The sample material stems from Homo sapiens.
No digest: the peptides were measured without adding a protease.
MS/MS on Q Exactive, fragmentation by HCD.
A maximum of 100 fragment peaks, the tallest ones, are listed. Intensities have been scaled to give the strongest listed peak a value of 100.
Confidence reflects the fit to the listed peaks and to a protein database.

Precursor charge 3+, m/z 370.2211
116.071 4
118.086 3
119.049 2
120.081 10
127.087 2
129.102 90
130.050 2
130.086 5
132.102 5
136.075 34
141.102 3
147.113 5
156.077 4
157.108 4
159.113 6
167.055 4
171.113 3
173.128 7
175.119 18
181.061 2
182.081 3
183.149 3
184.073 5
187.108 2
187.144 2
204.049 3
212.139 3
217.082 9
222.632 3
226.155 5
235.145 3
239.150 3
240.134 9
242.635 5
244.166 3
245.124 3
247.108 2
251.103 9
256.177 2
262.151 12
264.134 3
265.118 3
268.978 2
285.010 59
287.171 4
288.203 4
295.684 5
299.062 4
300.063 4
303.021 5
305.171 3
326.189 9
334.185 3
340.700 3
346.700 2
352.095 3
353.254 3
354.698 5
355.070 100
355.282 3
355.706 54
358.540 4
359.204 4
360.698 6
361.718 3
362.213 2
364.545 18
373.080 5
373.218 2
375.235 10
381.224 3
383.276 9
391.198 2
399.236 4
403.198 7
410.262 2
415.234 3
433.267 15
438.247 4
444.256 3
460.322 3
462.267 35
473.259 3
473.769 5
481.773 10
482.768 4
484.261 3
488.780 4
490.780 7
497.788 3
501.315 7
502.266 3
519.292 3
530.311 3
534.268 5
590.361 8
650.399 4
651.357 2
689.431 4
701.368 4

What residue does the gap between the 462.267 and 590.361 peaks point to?
That is a gap of 128.094, so it matches lysine (K) (residue mass 128.095).

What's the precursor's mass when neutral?
A neutral mass of 1107.641 Da follows from (m/z − 1.00728) × 3.

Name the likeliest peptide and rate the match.
KQYVKSLSR (confidence 0.99)

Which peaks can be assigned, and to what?
y4 462.267
Imm-Y 136.075
y1 175.119
prec-NH3+++ 364.545
y2 262.151
y8-H2O++ 481.773
y3 375.235
b2-H2O++ 120.081
b2-NH3 240.134
y5 590.361
b3-NH3 403.198
y8++ 490.780
y5++ 295.684
y1-H2O 157.108
y6 689.431
b6-NH3++ 359.204
y5-NH3++ 287.171
b2-H2O 239.150
b4 519.292
y4-H2O 444.256
y4-H2O++ 222.632
b4-NH3 502.266
y2-NH3 245.124
int(QYV) 391.198

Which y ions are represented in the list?
y1, y2, y3, y4, y5, y6 and y8.

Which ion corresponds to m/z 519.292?
m/z 519.292 is b4: the first 4 residues (KQYV), charge 1+.

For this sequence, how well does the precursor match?
The deviation from the calculated m/z of 370.2206 is +1.3 ppm.

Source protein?
EEF1A lysine methyltransferase 2 (EEF1AKMT2, Q5JPI9), residues 171 to 179.